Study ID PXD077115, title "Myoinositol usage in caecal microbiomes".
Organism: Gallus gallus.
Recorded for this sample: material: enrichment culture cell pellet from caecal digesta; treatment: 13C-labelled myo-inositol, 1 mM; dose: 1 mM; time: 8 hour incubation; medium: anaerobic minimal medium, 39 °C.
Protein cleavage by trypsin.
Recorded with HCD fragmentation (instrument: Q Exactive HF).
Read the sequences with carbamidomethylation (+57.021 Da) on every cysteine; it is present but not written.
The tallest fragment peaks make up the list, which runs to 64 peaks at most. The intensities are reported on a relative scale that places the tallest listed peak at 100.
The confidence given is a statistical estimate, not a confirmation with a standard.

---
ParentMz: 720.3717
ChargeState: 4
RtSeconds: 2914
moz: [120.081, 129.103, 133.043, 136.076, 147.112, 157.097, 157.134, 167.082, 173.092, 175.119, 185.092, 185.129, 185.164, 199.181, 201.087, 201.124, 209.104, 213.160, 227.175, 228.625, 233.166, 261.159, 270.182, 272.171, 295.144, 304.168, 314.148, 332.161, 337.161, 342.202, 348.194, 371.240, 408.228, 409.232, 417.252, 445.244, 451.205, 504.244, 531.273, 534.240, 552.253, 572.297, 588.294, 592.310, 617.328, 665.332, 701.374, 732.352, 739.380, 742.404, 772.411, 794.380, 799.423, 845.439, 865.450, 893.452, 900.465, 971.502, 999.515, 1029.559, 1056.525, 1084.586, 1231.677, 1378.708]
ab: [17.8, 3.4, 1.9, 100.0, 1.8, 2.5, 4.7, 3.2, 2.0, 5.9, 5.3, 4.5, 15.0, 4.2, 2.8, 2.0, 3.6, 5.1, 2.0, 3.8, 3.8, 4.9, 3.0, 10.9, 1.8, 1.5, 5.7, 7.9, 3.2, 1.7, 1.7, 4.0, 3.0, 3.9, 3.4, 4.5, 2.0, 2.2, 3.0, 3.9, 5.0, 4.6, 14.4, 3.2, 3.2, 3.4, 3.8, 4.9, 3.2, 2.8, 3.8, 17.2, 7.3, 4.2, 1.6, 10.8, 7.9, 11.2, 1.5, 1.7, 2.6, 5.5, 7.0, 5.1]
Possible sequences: {"AHQNTLEVYPSFLFFLATGGIYHPR": 0.99}
PTMs: none
Elemental formula: C137H196N34O35
Error: -0.9 ppm
Explained intensity: 76%
Cleavages seen: 19 of 24
Protein: Glutathione S-transferase 3, mitochondrial (MGST3, A0A8V0Y9R9)
Position in protein: 60-84
Species: Gallus gallus
Fragment assignments: y1 (175.12), y2 (272.17), y3 (409.23), y4 (572.30), y6 (742.40), y7 (799.42), y8 (900.47), y9 (971.50), y10 (1084.59), y11 (1231.68), y12 (1378.71), b2 (209.10), b3 (337.16), b4 (451.21), b5 (552.25), b6 (665.33), b7 (794.38), b8 (893.45), b9 (1056.53), b5-18 (534.24), a8 (865.45), internal-PS-28 (157.10), internal-LA-28 (157.13), internal-PS-18 (167.08), internal-AT (173.09), internal-PS (185.09), internal-LA (185.13), internal-FL-28 (233.17), internal-FL (261.16), internal-FF (295.14), internal-PSF-18 (314.15), internal-PSF (332.16), internal-LEV (342.20), internal-SFL (348.19), internal-FLF (408.23), internal-PSFL (445.24), internal-PSFLF (592.31), internal-PSFLFF (739.38), Imm-F (120.08), Imm-Y (136.08)